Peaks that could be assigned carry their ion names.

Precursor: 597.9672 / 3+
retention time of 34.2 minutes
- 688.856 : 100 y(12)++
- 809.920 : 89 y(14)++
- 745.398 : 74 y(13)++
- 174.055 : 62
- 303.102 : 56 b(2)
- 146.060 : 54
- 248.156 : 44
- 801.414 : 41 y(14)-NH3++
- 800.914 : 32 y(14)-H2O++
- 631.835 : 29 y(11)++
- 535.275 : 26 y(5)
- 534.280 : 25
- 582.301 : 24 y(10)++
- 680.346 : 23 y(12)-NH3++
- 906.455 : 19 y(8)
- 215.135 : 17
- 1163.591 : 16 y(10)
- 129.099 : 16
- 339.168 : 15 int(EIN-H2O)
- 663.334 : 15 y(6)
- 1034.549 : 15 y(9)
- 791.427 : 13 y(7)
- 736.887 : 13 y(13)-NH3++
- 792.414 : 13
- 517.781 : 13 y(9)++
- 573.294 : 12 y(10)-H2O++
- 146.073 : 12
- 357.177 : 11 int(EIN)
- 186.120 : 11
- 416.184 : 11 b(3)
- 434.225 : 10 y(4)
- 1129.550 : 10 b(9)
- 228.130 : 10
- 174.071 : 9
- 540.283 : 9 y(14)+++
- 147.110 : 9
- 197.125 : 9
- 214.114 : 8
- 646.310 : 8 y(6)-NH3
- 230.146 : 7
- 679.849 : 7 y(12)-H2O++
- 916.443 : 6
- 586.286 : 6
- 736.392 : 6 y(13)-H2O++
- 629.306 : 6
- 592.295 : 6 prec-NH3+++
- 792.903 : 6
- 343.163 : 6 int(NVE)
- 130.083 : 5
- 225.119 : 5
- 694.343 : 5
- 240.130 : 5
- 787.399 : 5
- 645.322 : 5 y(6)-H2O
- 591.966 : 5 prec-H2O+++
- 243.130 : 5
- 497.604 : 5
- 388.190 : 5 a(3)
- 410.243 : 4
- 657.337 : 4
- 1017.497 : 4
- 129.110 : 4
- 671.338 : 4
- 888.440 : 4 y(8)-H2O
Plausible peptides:
1) (+42.01)-MEINVEKDKQTGETK	confident
PTMs: acetylation on the N-terminus; Elemental formula: C74H126N20O29S; Error: +4.3 ppm; Intensity explained: 65%; Order not shown by the fragments: G12-K15

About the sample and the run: Sample from Homo sapiens. Fragmentation was carried out by HCD.